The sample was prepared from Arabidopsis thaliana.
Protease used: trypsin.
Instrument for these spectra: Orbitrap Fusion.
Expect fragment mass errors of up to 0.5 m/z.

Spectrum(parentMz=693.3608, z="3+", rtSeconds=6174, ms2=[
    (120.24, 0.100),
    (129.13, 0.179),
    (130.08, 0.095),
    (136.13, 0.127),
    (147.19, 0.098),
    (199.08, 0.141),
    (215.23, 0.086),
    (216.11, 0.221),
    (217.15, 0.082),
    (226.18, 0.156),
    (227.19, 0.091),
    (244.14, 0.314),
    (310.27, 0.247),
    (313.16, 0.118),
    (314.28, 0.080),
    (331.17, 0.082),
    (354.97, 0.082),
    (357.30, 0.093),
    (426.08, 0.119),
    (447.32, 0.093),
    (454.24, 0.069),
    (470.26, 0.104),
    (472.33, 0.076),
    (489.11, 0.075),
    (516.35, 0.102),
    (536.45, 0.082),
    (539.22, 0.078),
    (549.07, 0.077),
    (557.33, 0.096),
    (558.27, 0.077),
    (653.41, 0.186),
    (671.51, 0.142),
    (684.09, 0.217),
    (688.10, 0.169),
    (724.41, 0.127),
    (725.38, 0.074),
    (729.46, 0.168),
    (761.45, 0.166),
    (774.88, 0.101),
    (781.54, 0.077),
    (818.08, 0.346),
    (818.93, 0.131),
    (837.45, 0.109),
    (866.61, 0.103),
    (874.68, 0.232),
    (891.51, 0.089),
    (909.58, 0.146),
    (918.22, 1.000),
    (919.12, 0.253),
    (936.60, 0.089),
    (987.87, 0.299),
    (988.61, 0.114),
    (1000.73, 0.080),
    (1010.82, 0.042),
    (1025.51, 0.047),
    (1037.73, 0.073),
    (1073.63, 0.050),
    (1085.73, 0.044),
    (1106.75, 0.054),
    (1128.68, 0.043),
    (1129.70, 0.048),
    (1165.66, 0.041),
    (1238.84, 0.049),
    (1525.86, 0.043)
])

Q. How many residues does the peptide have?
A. A total of 18 residues.

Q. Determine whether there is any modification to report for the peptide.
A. No, none.

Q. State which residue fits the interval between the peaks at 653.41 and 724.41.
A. Observed 71.00, residue mass 71.04, matched to alanine (A).

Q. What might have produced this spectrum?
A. NESLINELKEALADLDYK [99%]

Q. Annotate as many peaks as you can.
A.
918.22  y16^2
818.08  y14^2
244.14  b2
310.27  y2
874.68  y15^2
216.11  a2
653.41  y5
129.13  y1-H2O
761.45  y13^2
226.18  b2-H2O
671.51  b6
724.41  y6
136.13  imm Y
313.16  b3-H2O
837.45  y7
470.26  y12^3
147.19  y1
557.33  b5
891.51  y8-NH3
331.17  b3
725.38  y6 13C
1037.73  y9
1165.66  y10

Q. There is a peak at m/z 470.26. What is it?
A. The ion y12^3 gives the peak at m/z 470.26; it corresponds to the last 12 residues (ELKEALADLDYK), charge 3+.